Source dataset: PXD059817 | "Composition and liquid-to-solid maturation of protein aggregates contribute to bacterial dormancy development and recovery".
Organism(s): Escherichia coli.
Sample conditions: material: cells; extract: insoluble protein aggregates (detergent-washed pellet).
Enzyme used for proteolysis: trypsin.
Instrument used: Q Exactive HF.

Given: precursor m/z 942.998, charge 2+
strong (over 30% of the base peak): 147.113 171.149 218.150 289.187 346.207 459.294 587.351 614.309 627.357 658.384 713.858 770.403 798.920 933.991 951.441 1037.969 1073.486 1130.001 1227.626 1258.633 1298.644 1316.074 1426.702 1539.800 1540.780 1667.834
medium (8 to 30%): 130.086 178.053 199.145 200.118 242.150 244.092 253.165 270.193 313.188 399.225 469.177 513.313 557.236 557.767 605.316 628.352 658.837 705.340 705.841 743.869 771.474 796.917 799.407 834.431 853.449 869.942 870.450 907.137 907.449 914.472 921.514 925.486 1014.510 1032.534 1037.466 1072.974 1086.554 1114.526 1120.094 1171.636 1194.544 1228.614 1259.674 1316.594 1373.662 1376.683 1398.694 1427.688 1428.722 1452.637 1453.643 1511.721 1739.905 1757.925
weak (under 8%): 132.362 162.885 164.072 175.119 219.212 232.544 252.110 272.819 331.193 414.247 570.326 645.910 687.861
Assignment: LRGSVNPEC[Carbamidomethyl]TLAQLGAAK 0.99
Modified residues: carbamidomethylation on C9
Calculated monoisotopic mass: 1883.9887 Da
Matched intensity: 59%
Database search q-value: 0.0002
Organism: Escherichia coli
Order not fixed by the main ion series: L1-R2, G3-S4, P7-E8, C9-T10
Ions assigned:
y4	346.207
b12	1298.644
b6	627.357
y2	218.150
y5	459.294
b14	1539.800
b13	1426.702
parent-H2O++	933.991
b13++	713.858
y15-H2O	1540.780
y1	147.113
y3	289.187
y6	587.351
y7	658.384
b14++	770.403
b16	1667.834
b11	1227.626
y12	1258.633
b11++	614.309
b15++	798.920
b8	853.449
b16++	834.431
y1-NH3	130.086
y16-H2O++	799.407
b10++	557.767
y10	1032.534
b10	1114.526
b17++ M+1	870.450
int QL	242.150
b13-NH3++ M+1	705.841
b5	513.313
int LAQ	313.188
y8	771.474
b17++	869.942
b2	270.193
b13-NH3++	705.340
b11-H2O++	605.316
b2-NH3	253.165
b4	414.247
y6-NH3	570.326